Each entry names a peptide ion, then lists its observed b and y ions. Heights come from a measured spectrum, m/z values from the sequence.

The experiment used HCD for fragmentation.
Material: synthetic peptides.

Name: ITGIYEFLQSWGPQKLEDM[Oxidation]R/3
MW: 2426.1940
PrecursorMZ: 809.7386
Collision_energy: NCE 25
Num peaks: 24
175.119 33 y1
215.139 420 b2
272.160 216 b3
322.154 174 y2
385.245 169 b4
516.761 50 y8++
545.271 92 y9++
548.308 37 b5
638.311 61 y10++
677.350 40 b6
681.827 145 y11++
745.856 171 y12++
802.398 244 y13++
807.403 27 y6
824.419 51 b7
875.933 266 y14++
940.454 385 y15++
1021.986 999 y16++
1053.531 33 b18++
1065.562 43 b9
1078.528 80 y17++
1089.536 66 y9
1107.038 621 y18++
1157.562 267 y19++

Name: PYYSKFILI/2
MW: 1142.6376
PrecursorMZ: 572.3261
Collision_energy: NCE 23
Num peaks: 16
132.102 219 y1
245.186 456 y2
261.123 652 b2
358.270 19 y3
424.187 144 b3
450.237 197 b7++
505.338 22 y4
506.779 819 b8++
511.219 50 b4
633.433 46 y5
720.465 198 y6
786.382 119 b6
883.529 999 y7
899.466 542 b7
1012.550 333 b8
1046.592 327 y8

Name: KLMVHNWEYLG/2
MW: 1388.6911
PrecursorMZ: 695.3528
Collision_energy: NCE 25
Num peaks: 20
189.123 133 y2
242.186 19 b2
352.187 74 y3
373.227 19 b3
455.242 39 b7++
472.295 50 b4
481.229 11 y4
519.763 345 b8++
601.295 999 b9++
609.354 71 b5
657.837 639 b10++
723.397 43 b6
781.352 12 y6
909.476 54 b7
918.410 47 y7
1017.479 17 y8
1038.519 194 b8
1148.519 25 y9
1201.582 157 b9
1261.603 15 y10

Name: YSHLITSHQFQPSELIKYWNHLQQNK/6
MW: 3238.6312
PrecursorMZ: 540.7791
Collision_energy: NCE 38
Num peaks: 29
147.113 899 y1
251.103 108 b2
261.156 589 y2
384.212 182 y6++
388.162 999 b3
389.214 357 y3
441.233 117 y7++
470.238 326 b8++
501.246 578 b4
517.273 475 y4
534.267 823 b9++
534.273 823 y8++
590.293 270 b15+++
607.801 378 b10++
614.330 251 b5
615.804 320 y9++
630.357 577 y5
633.336 209 y15+++
671.831 201 b11++
679.852 439 y10++
736.394 158 y11++
767.416 272 y6
842.428 231 y20+++
881.459 197 y7
900.973 130 y14++
949.500 180 y15++
1067.527 175 b9
1067.538 175 y8
1230.601 435 y9

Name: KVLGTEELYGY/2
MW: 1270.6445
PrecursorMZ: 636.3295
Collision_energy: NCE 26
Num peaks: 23
182.081 530 y1
228.171 33 b2
239.103 999 y2
250.166 1 b5++
314.687 1 b6++
341.255 74 b3
379.208 21 b7++
398.276 16 b4
402.166 250 y3
435.750 34 b8++
499.324 42 b5
515.250 23 y4
545.793 17 b10++
628.366 28 b6
644.293 9 y5
757.409 102 b7
773.335 10 y6
870.493 334 b8
874.383 1 y7
931.404 11 y8
1033.556 351 b9
1044.488 19 y9
1090.578 150 b10

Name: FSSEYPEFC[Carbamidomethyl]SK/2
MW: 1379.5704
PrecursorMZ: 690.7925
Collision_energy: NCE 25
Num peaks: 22
147.113 14 y1
234.145 30 y2
235.108 150 b2
322.140 19 b3
384.173 40 y6++
394.175 62 y3
451.182 98 b4
465.705 69 y7++
530.226 4 y8++
541.244 69 y4
573.742 23 y9++
614.246 69 b5
617.258 11 y10++
670.286 35 y5
711.298 5 b6
767.339 999 y6
840.341 8 b7
930.403 307 y7
987.409 7 b8
1059.445 78 y8
1146.477 238 y9
1233.509 81 y10

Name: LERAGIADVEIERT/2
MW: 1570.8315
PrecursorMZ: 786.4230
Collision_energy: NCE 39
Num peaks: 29
120.066 38 y1
243.134 287 b2
276.167 272 y2
399.235 260 b3
405.209 57 y3
413.725 101 b8++
463.259 29 b9++
470.272 40 b4
518.293 215 y4
527.294 59 b5
527.780 20 b10++
584.322 82 b11++
640.378 64 b6
647.336 63 y5
665.360 139 y12++
711.415 67 b7
726.894 89 b13++
729.881 27 y13++
746.404 532 y6
826.442 999 b8
861.431 92 y7
925.510 130 b9
932.468 183 y8
1045.552 49 y9
1054.553 462 b10
1102.574 172 y10
1167.637 45 b11
1173.611 196 y11
1296.679 81 b12

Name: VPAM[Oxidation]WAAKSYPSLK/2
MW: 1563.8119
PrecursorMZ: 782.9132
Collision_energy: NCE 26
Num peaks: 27
147.113 81 y1
197.128 97 b2
260.197 55 y2
268.166 37 b3
347.229 25 y3
415.201 108 b4
444.282 300 y4
601.280 75 b5
607.345 73 y5
649.334 136 y11++
653.318 22 b12++
672.317 69 b6
684.853 162 y12++
694.377 143 y6
709.860 108 b13++
733.379 999 y13++
743.354 92 b7
822.472 115 y7
871.449 32 b8
893.509 171 y8
958.482 24 b9
964.546 205 y9
1121.545 129 b10
1150.625 155 y10
1297.661 28 y11
1368.698 53 y12
1418.714 27 b13

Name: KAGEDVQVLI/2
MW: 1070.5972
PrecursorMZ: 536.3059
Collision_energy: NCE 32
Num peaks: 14
132.102 186 y1
200.139 15 b2
245.186 304 y2
257.161 8 b3
300.653 50 b6++
344.254 6 y3
364.682 155 b7++
386.203 28 b4
414.217 19 b8++
501.230 140 b5
600.299 304 b6
728.357 859 b7
827.426 999 b8
940.510 150 b9

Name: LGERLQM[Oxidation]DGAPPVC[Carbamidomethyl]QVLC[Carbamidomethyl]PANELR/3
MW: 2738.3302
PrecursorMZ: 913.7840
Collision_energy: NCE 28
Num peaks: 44
175.119 38 y1
288.203 48 y2
350.193 23 y6++
417.246 21 y3
430.208 55 y7++
456.257 14 b4
486.750 6 y8++
508.745 44 b9++
531.289 24 y4
544.264 55 b10++
569.341 11 b5
592.790 63 b11++
600.314 13 y10++
602.326 14 y5
641.316 24 b12++
680.329 23 y11++
690.851 58 b13++
697.399 29 b6
699.378 438 y6
770.866 48 b14++
778.390 30 y13++
826.916 999 y14++
834.895 103 b15++
844.435 20 b7
859.409 378 y7
862.435 20 y15++
884.429 156 b16++
940.971 58 b17++
959.461 45 b8
972.493 442 y8
1016.483 27 b9
1020.987 23 b18++
1021.976 15 y18++
1069.513 22 b19++
1071.562 140 y9
1087.520 821 b10
1184.573 22 b11
1199.620 73 y10
1359.651 99 y11
1380.694 68 b13
1458.719 12 y12
1540.725 14 b14
1555.772 45 y13
1652.825 20 y14

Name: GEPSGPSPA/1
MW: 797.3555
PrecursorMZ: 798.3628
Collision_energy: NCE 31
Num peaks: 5
187.108 518 y2
371.193 173 y4
428.214 95 y5
515.246 50 y6
612.299 999 y7

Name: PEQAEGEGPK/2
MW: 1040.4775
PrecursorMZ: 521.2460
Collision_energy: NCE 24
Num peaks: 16
147.113 132 y1
227.103 826 b2
244.129 52 y5++
244.166 79 y2
301.187 226 y3
355.161 321 b3
408.198 106 y8++
426.198 94 b4
430.230 55 y4
487.251 211 y5
555.241 73 b5
616.294 370 y6
687.331 551 y7
741.305 104 b7
815.389 999 y8
944.432 367 y9

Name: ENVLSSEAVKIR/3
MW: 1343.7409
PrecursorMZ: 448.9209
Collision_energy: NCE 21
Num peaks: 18
175.119 9 y1
244.093 66 b2
258.187 4 y4++
288.203 8 y2
293.705 13 y5++
343.161 22 b3
358.227 17 y6++
401.743 154 y7++
416.298 13 y3
445.259 999 y8++
501.801 766 y9++
515.366 21 y4
551.335 193 y10++
586.404 28 y5
608.356 36 y11++
715.446 10 y6
802.478 19 y7
889.510 22 y8